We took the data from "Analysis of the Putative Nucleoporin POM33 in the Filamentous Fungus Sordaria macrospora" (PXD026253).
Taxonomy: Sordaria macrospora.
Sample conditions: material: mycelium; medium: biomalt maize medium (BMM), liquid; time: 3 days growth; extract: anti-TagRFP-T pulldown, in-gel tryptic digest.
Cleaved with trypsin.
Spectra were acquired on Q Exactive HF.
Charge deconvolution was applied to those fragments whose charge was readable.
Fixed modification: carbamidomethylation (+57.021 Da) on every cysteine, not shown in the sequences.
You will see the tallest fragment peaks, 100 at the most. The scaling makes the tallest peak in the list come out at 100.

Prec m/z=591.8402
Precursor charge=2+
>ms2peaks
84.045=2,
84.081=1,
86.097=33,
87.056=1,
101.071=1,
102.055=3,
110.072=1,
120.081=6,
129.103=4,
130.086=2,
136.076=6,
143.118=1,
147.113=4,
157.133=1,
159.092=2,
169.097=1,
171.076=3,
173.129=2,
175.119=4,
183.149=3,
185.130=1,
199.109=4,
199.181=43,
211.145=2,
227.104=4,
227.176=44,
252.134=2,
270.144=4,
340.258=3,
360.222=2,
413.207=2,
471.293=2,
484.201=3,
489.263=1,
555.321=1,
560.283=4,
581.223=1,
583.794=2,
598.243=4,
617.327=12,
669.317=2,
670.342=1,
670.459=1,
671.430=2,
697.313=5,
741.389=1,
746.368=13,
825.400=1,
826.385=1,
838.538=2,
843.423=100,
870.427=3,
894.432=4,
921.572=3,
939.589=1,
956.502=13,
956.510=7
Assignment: LILPEGAENVK
Confidence: 99%
Modified residues: none
Elemental formula: C53H91N13O17
Calculated monoisotopic mass: 1181.6656 Da
Error: +0.2 ppm
Matched intensity: 79%
Bonds covered: 7 of 10
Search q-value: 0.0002
Source protein: Dolichyl-diphosphooligosaccharide--protein glycosyltransferase subunit 1 (SMACR_05819, A0A8S8ZKJ2)
Residues: 403-413
Residues whose order the peaks leave open: G6-A7, N9-V10
Interpreted peaks: 843.423 y(8) | 227.176 b(2) | 199.181 a(2) | 86.097 Imm-L/I | 956.502 y(9) | 746.368 y(7) | 617.327 y(6) | 129.103 y(1)-H2O | 598.243 int PEGAEN | 199.109 int PE-CO | 227.104 int PE | 147.113 y(1) | 340.258 b(3) | 102.055 Imm-E | 484.201 int PEGAE | 183.149 int LP-CO | 360.222 y(3) | 84.045 Imm-E-H2O | 130.086 y(1)-NH3 | 211.145 int LP | 413.207 y(8)-H2O 2+ | 84.081 Imm-K-NH3 | 826.385 y(8)-NH3 | 825.400 y(8)-H2O | 489.263 y(4) | 87.056 Imm-N